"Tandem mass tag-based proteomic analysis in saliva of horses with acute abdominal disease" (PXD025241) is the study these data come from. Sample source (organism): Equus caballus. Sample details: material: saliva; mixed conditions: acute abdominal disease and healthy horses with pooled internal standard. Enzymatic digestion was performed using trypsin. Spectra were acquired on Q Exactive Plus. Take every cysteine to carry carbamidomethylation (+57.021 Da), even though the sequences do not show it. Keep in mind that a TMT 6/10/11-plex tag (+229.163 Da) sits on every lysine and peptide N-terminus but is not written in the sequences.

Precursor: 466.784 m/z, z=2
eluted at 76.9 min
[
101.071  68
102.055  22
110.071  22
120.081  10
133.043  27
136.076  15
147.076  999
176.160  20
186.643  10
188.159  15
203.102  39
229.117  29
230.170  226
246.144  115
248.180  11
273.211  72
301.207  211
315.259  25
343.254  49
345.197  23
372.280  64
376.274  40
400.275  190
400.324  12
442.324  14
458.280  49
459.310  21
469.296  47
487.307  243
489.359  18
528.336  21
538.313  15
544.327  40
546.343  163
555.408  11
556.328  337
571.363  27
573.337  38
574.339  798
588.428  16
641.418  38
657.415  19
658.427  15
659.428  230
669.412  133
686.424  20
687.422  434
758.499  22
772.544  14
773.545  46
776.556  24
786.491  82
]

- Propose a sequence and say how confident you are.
  1. AVSSLVQ	99%

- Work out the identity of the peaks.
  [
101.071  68 Q immonium
102.055  22 n/a
110.071  22 n/a
120.081  10 n/a
133.043  27 n/a
136.076  15 n/a
147.076  999 y1
176.160  20 n/a
186.643  10 n/a
188.159  15 n/a
203.102  39 n/a
229.117  29 y2-NH3
230.170  226 intact tag
246.144  115 y2
248.180  11 n/a
273.211  72 a1
301.207  211 b1
315.259  25 n/a
343.254  49 n/a
345.197  23 n/a
372.280  64 a2
376.274  40 n/a
400.275  190 b2
400.324  12 n/a
442.324  14 n/a
458.280  49 n/a
459.310  21 a3
469.296  47 b3-H2O
487.307  243 b3
489.359  18 n/a
528.336  21 n/a
538.313  15 n/a
544.327  40 n/a
546.343  163 a4
555.408  11 n/a
556.328  337 b4-H2O
571.363  27 n/a
573.337  38 n/a
574.339  798 b4
588.428  16 n/a
641.418  38 n/a
657.415  19 n/a
658.427  15 n/a
659.428  230 a5
669.412  133 b5-H2O
686.424  20 n/a
687.422  434 b5
758.499  22 a6
772.544  14 n/a
773.545  46 n/a
776.556  24 n/a
786.491  82 b6
]